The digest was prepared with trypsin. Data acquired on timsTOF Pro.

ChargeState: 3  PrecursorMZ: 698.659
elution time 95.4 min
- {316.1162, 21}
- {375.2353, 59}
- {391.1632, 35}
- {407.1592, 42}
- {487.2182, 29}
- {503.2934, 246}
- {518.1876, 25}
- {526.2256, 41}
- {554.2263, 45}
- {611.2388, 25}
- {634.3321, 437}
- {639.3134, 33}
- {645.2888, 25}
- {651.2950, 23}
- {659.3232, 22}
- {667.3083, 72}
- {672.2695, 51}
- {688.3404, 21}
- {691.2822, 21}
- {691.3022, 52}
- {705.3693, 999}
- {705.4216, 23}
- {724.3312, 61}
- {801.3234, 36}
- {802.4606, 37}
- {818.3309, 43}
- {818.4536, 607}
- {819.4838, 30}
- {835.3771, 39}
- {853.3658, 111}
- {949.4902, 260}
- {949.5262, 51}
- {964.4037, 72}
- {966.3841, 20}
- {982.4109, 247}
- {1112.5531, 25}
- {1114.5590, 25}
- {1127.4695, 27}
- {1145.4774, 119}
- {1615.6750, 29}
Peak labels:
m/z 375.2353: y3
m/z 503.2934: y4
m/z 634.3321: y5
m/z 705.3693: y6
m/z 818.4536: y7
m/z 949.4902: y8
m/z 1112.5531: y9
m/z 407.1592: b3
m/z 554.2263: b4
m/z 667.3083: b5
m/z 724.3312: b6
m/z 853.3658: b7
m/z 982.4109: b8
m/z 1145.4774: b9
m/z 688.3404: y6-NH3
m/z 964.4037: b8-H2O
m/z 1127.4695: b9-H2O
m/z 526.2256: a4
m/z 639.3134: a5
m/z 316.1162: int(GEE)
m/z 391.1632: int(QDF)
Peptide call: YQDFLGEEYMIAMQSLR (confidence 99%)
PTMs: none
Molecular formula: C93H140N22O29S2
Theoretical neutral mass: 2092.9598 Da
Matched intensity: 86%
Cleavages seen: 12 of 16
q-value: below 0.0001